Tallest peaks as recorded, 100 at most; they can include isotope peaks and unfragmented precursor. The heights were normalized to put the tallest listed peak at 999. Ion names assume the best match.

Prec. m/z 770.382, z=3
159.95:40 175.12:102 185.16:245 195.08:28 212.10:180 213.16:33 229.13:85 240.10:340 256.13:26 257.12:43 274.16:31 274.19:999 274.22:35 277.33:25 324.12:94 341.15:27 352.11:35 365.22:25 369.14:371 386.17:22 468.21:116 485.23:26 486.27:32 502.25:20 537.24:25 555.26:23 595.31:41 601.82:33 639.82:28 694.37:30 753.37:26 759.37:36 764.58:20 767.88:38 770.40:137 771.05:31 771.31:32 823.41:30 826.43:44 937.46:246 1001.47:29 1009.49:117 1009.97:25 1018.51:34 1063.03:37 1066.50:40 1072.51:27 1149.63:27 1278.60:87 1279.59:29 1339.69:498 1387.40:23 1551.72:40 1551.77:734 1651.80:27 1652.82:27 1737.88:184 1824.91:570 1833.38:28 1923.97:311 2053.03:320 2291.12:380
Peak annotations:
175.12 y1+ +R
274.19 y2+ +V
486.27 y4+ +PD
601.82 y10++
1339.69 y11+ +H
1551.77 y13+ +PD
1737.88 y15+ +SV
1824.91 y16+ +S
1923.97 y17+ +V
2053.03 y18+ +E
257.12 b2+ +(cam)-QA
386.17 b3+ +E
485.23 b4+ +V
1072.51 y9-NH3+
767.88 y13-NH3++
1018.51 y18-NH3++
240.10 b2-NH3+
369.14 b3-NH3+
468.21 b4-NH3+
1009.49 b18-H2O++
1009.97 b18-NH3++
229.13 a2+
Sequence: (cam)-QAEVSSVPDHLTSC(cam)VRPDVR
ID confidence: 0.25
Next best: none

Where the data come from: Sample species: Homo sapiens. For digestion, trypsin was used. For these measurements the instrument was Q Exactive. Multiply charged fragments may be listed at their singly charged m/z, since the data were charge-deconvoluted.